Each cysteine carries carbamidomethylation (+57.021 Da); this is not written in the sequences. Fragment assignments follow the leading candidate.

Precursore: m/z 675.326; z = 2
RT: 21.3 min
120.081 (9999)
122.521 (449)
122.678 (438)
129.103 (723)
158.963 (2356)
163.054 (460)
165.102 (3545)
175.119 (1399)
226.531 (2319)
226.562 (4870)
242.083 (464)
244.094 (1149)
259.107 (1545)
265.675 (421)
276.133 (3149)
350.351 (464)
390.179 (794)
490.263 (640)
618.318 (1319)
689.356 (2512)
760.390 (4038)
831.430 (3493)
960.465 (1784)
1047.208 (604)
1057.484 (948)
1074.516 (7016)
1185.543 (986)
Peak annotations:
| m/z | ion |
|---|---|
| 120.081 | immonium F |
| 175.119 | y1 |
| 244.094 | NE internal |
| 259.107 | b2-NH3 |
| 276.133 | b2 |
| 390.179 | b3 |
| 490.263 | y4 |
| 618.318 | y5 |
| 689.356 | y6 |
| 760.390 | y7 |
| 831.430 | y8 |
| 960.465 | y9 |
| 1057.484 | y10-NH3 |
| 1074.516 | y10 |
| 1185.543 | y11-NH3 |
Peptide: FQNEAAAQSVER - 0.99
Modified residues: none; Molecular formula: C56H88N18O21; Intensity explained: 70%; Bond coverage: 8 of 11; From protein: TPR-like protein (DAEQUDRAFT_432604, A0A165NGL0); Position in protein: 220-231; Residues the ladder does not order: F1-Q2, S9-E11

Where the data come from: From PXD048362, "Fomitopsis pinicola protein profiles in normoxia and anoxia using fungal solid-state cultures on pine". Organism(s): Fomitopsis pinicola. Protease used: trypsin. Data acquired on Orbitrap Exploris 480.